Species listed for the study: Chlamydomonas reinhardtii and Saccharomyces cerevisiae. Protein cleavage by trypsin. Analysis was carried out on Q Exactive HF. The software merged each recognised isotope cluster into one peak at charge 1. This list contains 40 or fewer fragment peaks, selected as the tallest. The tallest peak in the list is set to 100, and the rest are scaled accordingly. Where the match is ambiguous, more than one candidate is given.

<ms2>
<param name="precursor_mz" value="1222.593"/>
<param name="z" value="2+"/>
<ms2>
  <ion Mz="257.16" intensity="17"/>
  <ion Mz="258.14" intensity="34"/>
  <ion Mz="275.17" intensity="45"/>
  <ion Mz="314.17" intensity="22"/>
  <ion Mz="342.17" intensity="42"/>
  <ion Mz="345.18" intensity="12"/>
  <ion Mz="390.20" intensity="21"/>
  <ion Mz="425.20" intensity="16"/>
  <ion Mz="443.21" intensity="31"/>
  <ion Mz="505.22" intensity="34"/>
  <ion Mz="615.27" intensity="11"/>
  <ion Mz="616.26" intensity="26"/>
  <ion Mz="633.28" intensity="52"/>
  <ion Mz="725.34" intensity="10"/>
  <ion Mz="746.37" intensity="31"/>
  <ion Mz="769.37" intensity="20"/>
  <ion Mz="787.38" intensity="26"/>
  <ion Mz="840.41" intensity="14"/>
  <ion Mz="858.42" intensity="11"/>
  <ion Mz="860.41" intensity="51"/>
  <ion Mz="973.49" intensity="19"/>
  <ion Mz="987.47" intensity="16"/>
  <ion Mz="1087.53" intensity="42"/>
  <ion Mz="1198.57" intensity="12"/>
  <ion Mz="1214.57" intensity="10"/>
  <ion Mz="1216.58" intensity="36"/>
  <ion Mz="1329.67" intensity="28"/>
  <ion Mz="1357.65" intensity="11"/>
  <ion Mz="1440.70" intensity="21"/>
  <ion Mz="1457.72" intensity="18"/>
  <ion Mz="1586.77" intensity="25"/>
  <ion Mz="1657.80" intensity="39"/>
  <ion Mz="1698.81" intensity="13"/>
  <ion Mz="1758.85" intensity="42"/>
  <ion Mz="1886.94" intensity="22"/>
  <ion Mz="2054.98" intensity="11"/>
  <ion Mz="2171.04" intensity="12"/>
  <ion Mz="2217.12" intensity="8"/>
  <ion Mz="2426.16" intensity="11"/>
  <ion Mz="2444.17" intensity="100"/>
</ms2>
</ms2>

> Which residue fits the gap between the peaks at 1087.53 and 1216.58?
Observed 129.05, residue mass 129.04, matched to glutamate (E).

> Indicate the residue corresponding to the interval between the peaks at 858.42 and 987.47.
Observed difference: 129.05. Matching residue: glutamate (E). Residue mass: 129.04.

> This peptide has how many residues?
A total of 21 residues.

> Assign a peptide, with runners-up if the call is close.
  (+42.01)-ADITDKTAEQLENLNIQDDQK (secure, 99%)

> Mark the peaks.
257.16 -> y2-18; 258.14 -> y2-17; 275.17 -> y2; 314.17 -> a3; 342.17 -> b3; 345.18 -> int TDK; 390.20 -> y3; 425.20 -> b4-18; 443.21 -> b4; 505.22 -> y4; 615.27 -> y5-18; 616.26 -> y5-17; 633.28 -> y5; 746.37 -> y6; 769.37 -> b7-18; 787.38 -> b7; 840.41 -> b8-18; 858.42 -> b8; 860.41 -> y7; 973.49 -> y8; 987.47 -> b9; 1087.53 -> y9; 1198.57 -> y10-18; 1216.58 -> y10; 1329.67 -> y11; 1357.65 -> b12; 1440.70 -> y12-17; 1457.72 -> y12; 1586.77 -> y13; 1657.80 -> y14; 1698.81 -> b15; 1758.85 -> y15; 1886.94 -> y16; 2054.98 -> b18; 2444.17 -> parent

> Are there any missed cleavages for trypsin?
Yes; the enzyme missed 1, after K6.

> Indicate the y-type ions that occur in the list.
y2, y3, y4, y5, y6, y7, y8, y9, y10, y11, y12, y13, y14, y15 and y16.